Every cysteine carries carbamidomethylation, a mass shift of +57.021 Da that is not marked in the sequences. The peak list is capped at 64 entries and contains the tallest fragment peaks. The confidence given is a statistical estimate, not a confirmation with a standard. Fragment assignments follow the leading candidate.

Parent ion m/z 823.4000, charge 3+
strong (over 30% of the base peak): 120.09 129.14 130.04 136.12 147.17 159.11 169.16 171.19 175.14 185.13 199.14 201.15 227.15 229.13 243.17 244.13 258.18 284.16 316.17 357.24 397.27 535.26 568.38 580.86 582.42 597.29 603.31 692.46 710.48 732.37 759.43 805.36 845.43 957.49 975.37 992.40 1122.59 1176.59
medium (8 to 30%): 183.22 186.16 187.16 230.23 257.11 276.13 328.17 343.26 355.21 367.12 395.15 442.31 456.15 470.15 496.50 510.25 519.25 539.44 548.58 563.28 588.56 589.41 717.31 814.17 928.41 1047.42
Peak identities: 175.14 = y1 +R; 603.31 = y5; 732.37 = y6 +E; 845.43 = y7 +L; 992.40 = y8 +M(ox); 580.86 = y10++ +PA; 229.13 = b2 +DI; 328.17 = b3 +V; 1122.59 = b9; 442.31 = y3-NH3; 957.49 = b8-H2O; 201.15 = a2; 120.09 = immonium F; 136.12 = immonium Y; 159.11 = immonium W
Candidates:
1. DIVYFHSLFWPAM(ox)LEGSHFR, probability 0.99
Theoretical neutral mass: 2467.1783 Da
Share of listed intensity explained: 31%
Backbone bonds with an ion: 9 of 19
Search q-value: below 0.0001
Order not fixed by the main ion series: D1-I2, Y4-F9, P11-A12, G16-F19

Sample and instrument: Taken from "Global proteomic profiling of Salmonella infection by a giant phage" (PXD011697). The sample analysed here came from Salmonella phage SPN3US. Conditions of this sample: material: cells; medium: M9CA medium with glucose. The digest was prepared with trypsin. MS used: Orbitrap Fusion Lumos. Low-resolution MS/MS; allow 0.5 m/z on fragment masses.